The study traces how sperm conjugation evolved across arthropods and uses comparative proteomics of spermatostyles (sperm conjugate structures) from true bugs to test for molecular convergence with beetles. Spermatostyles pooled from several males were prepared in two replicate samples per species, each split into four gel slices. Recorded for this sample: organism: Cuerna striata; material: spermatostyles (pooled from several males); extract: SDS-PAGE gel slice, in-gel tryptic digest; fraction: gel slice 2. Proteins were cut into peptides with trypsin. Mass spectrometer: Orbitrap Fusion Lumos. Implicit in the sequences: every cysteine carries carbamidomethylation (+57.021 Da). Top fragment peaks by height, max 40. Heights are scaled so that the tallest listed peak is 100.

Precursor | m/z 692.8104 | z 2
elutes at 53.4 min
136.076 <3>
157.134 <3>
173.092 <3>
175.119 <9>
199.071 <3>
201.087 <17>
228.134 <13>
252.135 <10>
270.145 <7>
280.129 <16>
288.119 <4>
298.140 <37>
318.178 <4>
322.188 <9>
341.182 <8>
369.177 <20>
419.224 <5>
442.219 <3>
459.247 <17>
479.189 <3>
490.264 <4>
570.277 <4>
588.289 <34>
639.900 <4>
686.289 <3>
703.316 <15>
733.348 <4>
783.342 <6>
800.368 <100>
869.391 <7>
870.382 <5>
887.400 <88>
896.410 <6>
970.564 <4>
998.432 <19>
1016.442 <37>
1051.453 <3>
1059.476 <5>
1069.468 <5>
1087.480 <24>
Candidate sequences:
- [Gln->pyro-Glu]-QSVAESPDEHFR 99%
Mods: cyclisation to pyroglutamate on the N-terminus
Theoretical neutral mass: 1383.6055 Da
Precursor mass error: +0.5 ppm
Share of listed intensity explained: 88%
Cleavages seen: 10 of 11
Protein: DM10 domain-containing protein (g.18644, A0A1B6FPJ2)
Measured neutral mass: 1383.606 Da
Peak assignments: 175.119 [y1], 322.188 [y2], 459.247 [y3], 588.289 [y4], 703.316 [y5], 800.368 [y6], 887.400 [y7], 1016.442 [y8], 1087.480 [y9], 199.071 [b2], 298.140 [b3], 369.177 [b4], 442.219 [y3-NH3], 570.277 [y4-H2O], 686.289 [y5-NH3], 783.342 [y6-NH3], 869.391 [y7-H2O], 870.382 [y7-NH3], 998.432 [y8-H2O], 1069.468 [y9-H2O], 280.129 [b3-H2O], 270.145 [a3], 341.182 [a4], 173.092 [int AE-CO], 201.087 [int AE], 288.119 [int AES], 479.189 [int PDEH]